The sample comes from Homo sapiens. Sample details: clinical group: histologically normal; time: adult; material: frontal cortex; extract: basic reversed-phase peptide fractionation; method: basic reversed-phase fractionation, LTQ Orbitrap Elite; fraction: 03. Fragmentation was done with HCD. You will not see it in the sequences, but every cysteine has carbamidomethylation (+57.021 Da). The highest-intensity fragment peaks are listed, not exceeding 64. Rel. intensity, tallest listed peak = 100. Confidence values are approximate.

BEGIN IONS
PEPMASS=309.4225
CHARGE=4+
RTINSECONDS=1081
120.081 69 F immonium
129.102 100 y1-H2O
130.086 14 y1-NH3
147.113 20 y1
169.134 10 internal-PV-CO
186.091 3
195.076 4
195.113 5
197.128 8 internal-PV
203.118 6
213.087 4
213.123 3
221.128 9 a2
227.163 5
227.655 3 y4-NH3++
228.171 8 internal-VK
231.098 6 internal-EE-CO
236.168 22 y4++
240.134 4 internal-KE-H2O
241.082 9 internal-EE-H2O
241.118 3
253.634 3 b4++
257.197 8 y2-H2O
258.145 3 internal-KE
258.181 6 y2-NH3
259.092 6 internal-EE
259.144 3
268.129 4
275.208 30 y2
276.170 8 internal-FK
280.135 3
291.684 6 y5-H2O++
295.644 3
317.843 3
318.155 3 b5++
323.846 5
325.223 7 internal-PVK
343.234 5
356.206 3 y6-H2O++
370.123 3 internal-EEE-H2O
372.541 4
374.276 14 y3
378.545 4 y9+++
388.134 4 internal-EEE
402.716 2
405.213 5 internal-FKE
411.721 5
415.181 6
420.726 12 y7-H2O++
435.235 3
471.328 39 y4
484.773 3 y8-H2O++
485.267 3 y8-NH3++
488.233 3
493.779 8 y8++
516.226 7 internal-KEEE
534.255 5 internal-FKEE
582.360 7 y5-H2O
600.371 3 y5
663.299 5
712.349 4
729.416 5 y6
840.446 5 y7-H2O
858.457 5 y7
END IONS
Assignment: TFKEEEPVKK - 99%
Molecular formula: C56H91N13O18
Error: +0.3 ppm
Intensity explained: 85%
Backbone bonds with an ion: 9 of 9
Residues the ladder does not order: none